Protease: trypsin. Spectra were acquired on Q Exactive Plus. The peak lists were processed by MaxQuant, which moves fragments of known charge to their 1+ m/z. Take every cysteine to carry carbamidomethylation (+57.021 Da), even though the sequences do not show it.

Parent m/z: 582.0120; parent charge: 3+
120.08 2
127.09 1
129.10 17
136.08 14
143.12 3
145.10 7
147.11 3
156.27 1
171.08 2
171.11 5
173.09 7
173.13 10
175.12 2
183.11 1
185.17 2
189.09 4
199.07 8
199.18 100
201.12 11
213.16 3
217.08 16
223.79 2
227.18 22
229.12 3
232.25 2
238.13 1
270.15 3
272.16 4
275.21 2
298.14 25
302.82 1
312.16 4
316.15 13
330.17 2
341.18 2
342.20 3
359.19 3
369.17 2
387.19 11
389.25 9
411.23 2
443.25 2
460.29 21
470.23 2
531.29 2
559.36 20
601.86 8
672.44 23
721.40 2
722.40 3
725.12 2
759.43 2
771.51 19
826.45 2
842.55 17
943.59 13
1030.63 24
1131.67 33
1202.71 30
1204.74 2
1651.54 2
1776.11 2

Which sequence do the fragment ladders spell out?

Since the precursor at m/z 582.0120 has charge 3+, its neutral mass is 1743.014 Da.

Here is the y series, read from the C-terminus and starting from water plus a proton (19.018):
y1 147.11: +128.09 = K
y2 275.21: +128.10 = K
y3 389.25: +114.04 = N
y4 460.29: +71.04 = A
y5 559.36: +99.07 = V
y6 672.44: +113.08 = L/I
y7 771.51: +99.07 = V
y8 842.55: +71.04 = A
y9 943.59: +101.04 = T
y10 1030.63: +87.04 = S
y11 1131.67: +101.04 = T
y12 1202.71: +71.04 = A
From: last y ion; to: whole peptide (MH+); difference: 541.31 = a gap of unknown composition

The b-ion series, read from the N-terminus, with a start of 1.007 (one proton):
b2 227.18: +226.17 = tentatively L/I + L/I
b3 342.20: +115.02 = D
b4 443.25: +101.05 = T

b 443.25 plus y 1202.71 differs from the neutral mass plus two protons by 99.07 = V

Together the steps give <226.17>DTVATSTAVLVANKK, with each open stretch written as its mass. L = Leu or Ile.

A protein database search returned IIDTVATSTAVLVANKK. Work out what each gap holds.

The gap of 226.17 is II, calculated 226.168.
Peptide mass: 1743.014 Da (calculated).

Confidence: firm
Annotated peaks:
- 199.18: a2
- 1131.67: y11
- 1202.71: y12
- 298.14: int. DTV-H2O
- 1030.63: y10
- 672.44: y6
- 227.18: b2
- 460.29: y4
- 559.36: y5
- 771.51: y7
- 129.10: y1-H2O
- 842.55: y8
- 217.08: int. DT
- 943.59: y9
- 316.15: int. DTV
- 201.12: int. TV
- 387.19: int. DTVA
- 173.13: int. TV-CO
- 389.25: y3
- 601.86: y12++
- 199.07: int. DT-H2O
- 173.09: int. AT
- 145.10: int. AT-CO
- 171.11: int. VA
- 189.09: int. TS
- 272.16: int. TVA
- 312.16: int. IDT-H2O
- 213.16: int. VL
- 229.12: int. ID
- 147.11: y1
- 342.20: b3
- 143.12: int. VA-CO
- 359.19: int. VATS
- 171.08: int. TS-H2O
- 443.25: b4
- 275.21: y2
- 330.17: int. IDT
- 185.17: int. VL-CO
- 759.43: y15++
- 183.11: int. TV-H2O